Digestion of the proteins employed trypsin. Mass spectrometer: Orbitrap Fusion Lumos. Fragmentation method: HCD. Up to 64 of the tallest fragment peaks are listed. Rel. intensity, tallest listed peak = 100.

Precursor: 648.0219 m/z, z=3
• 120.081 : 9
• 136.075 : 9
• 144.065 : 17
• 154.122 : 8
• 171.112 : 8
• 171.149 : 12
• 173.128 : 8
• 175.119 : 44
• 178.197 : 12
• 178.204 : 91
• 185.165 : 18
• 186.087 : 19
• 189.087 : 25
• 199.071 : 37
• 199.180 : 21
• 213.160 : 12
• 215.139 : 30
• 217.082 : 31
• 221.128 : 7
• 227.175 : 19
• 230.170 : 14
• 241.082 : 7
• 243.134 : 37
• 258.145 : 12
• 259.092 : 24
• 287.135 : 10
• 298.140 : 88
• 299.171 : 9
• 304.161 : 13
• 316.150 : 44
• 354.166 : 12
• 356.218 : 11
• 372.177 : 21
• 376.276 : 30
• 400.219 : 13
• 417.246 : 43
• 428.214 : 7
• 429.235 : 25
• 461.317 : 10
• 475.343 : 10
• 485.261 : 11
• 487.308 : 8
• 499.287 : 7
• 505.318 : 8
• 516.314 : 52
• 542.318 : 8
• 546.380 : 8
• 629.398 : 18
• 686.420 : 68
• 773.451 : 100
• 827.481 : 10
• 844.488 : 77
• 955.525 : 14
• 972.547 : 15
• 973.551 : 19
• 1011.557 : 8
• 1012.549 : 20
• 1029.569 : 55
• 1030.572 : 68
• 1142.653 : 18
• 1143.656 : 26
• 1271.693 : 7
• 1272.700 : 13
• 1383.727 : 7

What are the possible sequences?
DTVLLEELGQASGLVLER
Est. probability: 99%

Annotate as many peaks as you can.
171.112 -> internal LG | 175.119 -> y1 | 185.165 -> internal VL-CO | 186.087 -> internal GQ | 189.087 -> a2 | 199.071 -> b2-H2O | 199.180 -> internal LL-CO | 213.160 -> internal VL | 215.139 -> internal LE-CO | 217.082 -> b2 | 227.175 -> internal LL | 241.082 -> internal EE-H2O | 243.134 -> internal LE | 258.145 -> internal SGL | 259.092 -> internal EE | 287.135 -> y2-NH3 | 298.140 -> b3-H2O | 299.171 -> internal LGQ | 304.161 -> y2 | 316.150 -> b3 | 354.166 -> internal LEE-H2O | 356.218 -> internal LLE | 372.177 -> internal LEE | 400.219 -> y3-NH3 | 417.246 -> y3 | 428.214 -> internal ELGQ | 429.235 -> b4 | 485.261 -> internal LLEE | 499.287 -> y4-NH3 | 516.314 -> y4 | 542.318 -> b5 | 629.398 -> y5 | 686.420 -> y6 | 773.451 -> y7 | 844.488 -> y8 | 955.525 -> y9-NH3 | 972.547 -> y9 | 973.551 -> y9 M+1 | 1011.557 -> y10-H2O | 1012.549 -> y10-NH3 | 1029.569 -> y10 | 1030.572 -> y10 M+1 | 1142.653 -> y11 | 1271.693 -> y12